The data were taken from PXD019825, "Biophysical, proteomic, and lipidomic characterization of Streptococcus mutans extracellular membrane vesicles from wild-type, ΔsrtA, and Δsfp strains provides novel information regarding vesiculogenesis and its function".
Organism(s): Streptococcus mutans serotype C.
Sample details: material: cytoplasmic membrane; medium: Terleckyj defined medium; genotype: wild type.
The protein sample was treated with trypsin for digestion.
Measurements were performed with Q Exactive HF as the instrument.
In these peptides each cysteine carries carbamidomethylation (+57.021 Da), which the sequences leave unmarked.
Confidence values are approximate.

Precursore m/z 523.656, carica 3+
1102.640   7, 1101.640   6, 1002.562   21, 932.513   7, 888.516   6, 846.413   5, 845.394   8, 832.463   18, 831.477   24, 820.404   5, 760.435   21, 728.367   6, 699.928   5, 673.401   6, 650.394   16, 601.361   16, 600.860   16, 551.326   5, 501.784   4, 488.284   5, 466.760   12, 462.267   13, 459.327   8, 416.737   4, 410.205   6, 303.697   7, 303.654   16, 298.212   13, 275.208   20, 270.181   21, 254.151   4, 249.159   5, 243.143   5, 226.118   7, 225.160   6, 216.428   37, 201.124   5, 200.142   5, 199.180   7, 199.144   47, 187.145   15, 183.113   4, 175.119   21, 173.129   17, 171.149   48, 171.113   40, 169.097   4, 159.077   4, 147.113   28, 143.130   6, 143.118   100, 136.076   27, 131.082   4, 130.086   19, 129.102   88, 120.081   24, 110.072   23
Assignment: GIVVVVNKWDAIKK
Conf.: 99%
Mods: none; Chemical formula: C74H125N19O18; Intensity explained: 50%; From protein: GTPase Der (der, Q8DS90); Measured neutral mass: 1567.946 Da
Ions assigned: 129.102 (y(1)-H2O); 130.086 (y(1)-NH3); 143.118 (a(2)); 147.113 (y(1)); 171.113 (b(2)); 270.181 (b(3)); 275.208 (y(2)); 298.212 (int VVV); 459.327 (y(4)); 501.784 (y(8)²⁺); 551.326 (y(9)²⁺); 600.860 (y(10)²⁺); 601.361 (y(10)²⁺ M+1); 650.394 (y(11)²⁺); 699.928 (y(12)²⁺); 760.435 (y(6)); 888.516 (y(7)); 1002.562 (y(8)); 1101.640 (y(9)); 1102.640 (y(9) M+1)